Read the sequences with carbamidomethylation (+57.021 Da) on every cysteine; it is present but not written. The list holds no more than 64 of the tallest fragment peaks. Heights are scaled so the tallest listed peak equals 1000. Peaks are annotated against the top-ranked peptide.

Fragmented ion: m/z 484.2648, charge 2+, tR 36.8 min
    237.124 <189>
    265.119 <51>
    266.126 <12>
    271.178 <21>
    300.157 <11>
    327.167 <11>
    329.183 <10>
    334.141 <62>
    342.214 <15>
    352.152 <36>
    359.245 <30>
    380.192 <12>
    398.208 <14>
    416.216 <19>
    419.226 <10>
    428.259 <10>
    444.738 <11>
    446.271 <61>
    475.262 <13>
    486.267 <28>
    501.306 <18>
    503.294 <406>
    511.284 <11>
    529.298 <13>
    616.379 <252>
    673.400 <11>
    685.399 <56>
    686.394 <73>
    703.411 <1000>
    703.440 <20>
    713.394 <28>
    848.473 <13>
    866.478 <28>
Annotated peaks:
359.245 → y3 +ALR
446.271 → y4 +S
503.294 → y5 +G
616.379 → y6 +L
703.411 → y7 +S
866.478 → y8 +Y
265.119 → b2 +TY
352.152 → b3 +S
271.178 → y2-NH3
342.214 → y3-NH3
428.259 → y4-H2O
486.267 → y5-NH3
685.399 → y7-H2O
848.473 → y8-H2O
334.141 → b3-H2O
237.124 → a2
475.262 → precursor-H2O++
329.183 → int(LGSA)
Ranked matches:
  TYSLGSALR	0.99
Elemental formula: C42H70N12O14
Calculated mass: 966.5134 Da
Precursor error: +1.7 ppm
Cleavages seen: 6 of 8
Residues whose order the peaks leave open: A7-R9

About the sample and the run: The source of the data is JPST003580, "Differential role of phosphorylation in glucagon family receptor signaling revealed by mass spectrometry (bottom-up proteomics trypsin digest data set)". The material is from Homo sapiens. Sample details: strain: FreeStyle 293-F; material: cells; treatment: glucagon (1-29); dose: 1 µM; time: 10 min. Digestion of the proteins employed trypsin.